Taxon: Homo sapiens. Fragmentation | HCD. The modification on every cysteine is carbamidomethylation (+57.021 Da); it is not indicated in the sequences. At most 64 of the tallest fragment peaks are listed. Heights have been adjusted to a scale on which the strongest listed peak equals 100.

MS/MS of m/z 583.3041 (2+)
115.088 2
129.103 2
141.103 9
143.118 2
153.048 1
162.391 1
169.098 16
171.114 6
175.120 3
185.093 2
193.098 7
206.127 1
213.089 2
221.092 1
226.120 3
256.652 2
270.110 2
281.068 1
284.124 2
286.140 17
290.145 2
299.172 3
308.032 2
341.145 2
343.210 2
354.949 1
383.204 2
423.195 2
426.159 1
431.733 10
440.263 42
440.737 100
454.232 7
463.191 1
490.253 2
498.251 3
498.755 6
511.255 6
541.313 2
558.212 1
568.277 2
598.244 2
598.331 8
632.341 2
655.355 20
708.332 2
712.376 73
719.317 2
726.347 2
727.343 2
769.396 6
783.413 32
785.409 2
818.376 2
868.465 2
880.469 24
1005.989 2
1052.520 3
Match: LGDPAGGGTPPAR
Est. probability: 0.99
Modified residues: none; Formula: C49H80N16O17; Calculated mass: 1164.5887 Da; Precursor mass error: +4.2 ppm; Share of listed intensity explained: 86%; Bond coverage: 11 of 12; From protein: Voltage-dependent L-type calcium channel subunit beta-1 (CACNB1, Q02641); Residues: 532-544; Protein's organism: Homo sapiens; Residues the ladder does not order: P11-A12
Interpreted peaks:
  141.10 int. PA-CO
  143.12 a2
  169.10 int. PA
  171.11 b2
  175.12 y1
  185.09 int. DP-CO
  213.09 int. DP
  226.12 int. PAG
  270.11 int. GDP
  284.12 int. DPA
  286.14 b3
  341.15 int. GDPA
  343.21 y3
  383.20 y9-H2O++
  431.73 y10-H2O++
  440.26 y4
  440.74 y10++
  454.23 b5
  498.25 y11++
  511.26 b6
  541.31 y5
  568.28 b7
  598.33 y6
  655.36 y7
  708.33 b9-H2O
  712.38 y8
  726.35 b9
  783.41 y9
  880.47 y10
  1052.52 y12